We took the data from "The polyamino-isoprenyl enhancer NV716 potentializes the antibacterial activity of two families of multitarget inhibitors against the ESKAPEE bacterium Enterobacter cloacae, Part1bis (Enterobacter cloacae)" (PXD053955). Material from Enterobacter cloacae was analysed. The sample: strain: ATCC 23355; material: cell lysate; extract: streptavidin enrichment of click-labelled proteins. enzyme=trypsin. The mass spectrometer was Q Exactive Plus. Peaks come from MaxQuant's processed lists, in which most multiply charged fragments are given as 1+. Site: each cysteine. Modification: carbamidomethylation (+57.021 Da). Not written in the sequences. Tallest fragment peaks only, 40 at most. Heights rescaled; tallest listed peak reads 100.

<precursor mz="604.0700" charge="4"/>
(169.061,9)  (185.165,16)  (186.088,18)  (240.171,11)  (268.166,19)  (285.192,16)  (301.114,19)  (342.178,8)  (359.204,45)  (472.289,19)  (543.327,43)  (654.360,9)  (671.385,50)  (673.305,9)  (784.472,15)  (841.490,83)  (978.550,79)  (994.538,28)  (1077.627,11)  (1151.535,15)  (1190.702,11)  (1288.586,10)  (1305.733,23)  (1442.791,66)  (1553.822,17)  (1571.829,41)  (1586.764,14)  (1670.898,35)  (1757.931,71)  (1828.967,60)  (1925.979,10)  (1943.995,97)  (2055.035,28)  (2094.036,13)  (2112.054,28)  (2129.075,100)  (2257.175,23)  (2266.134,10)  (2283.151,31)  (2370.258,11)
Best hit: LK(+43.01)GQDASVEHDIVHGLQALPSR (fairly confident)
Mods: carbamylation on K2
Elemental formula: C103H169N33O34
Calculated mass: 2412.2510 Da
Mass error: -0.0 ppm
Matched intensity: 84%
Protein: Glutamine--fructose-6-phosphate aminotransferase [isomerizing] (glmS, A0A7H8UBY8)
Protein positions: 423-444
Measured neutral mass: 2412.251 Da
Order taken from the database: L1-K2, G3-Q4, P20-R22
Fragment ions: 186.088 -> GQ internal; 268.166 -> b2-NH3; 285.192 -> b2; 301.114 -> GQD internal; 342.178 -> y3-NH3; 359.204 -> y3; 472.289 -> y4; 543.327 -> y5; 654.360 -> y6-NH3; 671.385 -> y6; 784.472 -> y7; 841.490 -> y8; 978.550 -> y9; 1077.627 -> y10; 1190.702 -> y11; 1305.733 -> y12; 1442.791 -> y13; 1553.822 -> y14-H2O; 1571.829 -> y14; 1670.898 -> y15; 1757.931 -> y16; 1828.967 -> y17; 1925.979 -> y18-H2O; 1943.995 -> y18; 2112.054 -> y20-NH3; 2129.075 -> y20; 2283.151 -> y21-NH3